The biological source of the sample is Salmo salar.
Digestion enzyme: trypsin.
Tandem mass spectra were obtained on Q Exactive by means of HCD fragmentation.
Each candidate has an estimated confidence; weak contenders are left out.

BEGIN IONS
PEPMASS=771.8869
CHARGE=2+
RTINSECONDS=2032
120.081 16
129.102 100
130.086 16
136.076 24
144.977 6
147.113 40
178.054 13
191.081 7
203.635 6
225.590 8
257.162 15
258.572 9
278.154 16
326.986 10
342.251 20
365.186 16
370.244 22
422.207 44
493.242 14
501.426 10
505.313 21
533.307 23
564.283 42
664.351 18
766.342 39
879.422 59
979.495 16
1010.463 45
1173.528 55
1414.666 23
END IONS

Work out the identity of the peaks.
ion	m/z
y1 +K	147.113
y2 +M	278.154
y3 +S	365.186
y4 +G	422.207
y5 +A	493.242
y6 +A	564.283
y8 +SD	766.342
y9 +I	879.422
y10 +M	1010.463
y11 +Y	1173.528
y14 +GAL	1414.666
b3 +KGA	257.162
b4 +L	370.244
b5 +Y	533.307
b6 +M	664.351
b9 +ISD	979.495
y1-H2O	129.102
y1-NH3	130.086
a4	342.251
a5	505.313
Imm-Y	136.076

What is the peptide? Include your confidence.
{"KGALYMISDAAGSMK": "secure, 99%"}

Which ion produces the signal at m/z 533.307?
It is b5 at m/z 533.307: the first 5 residues (KGALY), charge 1+.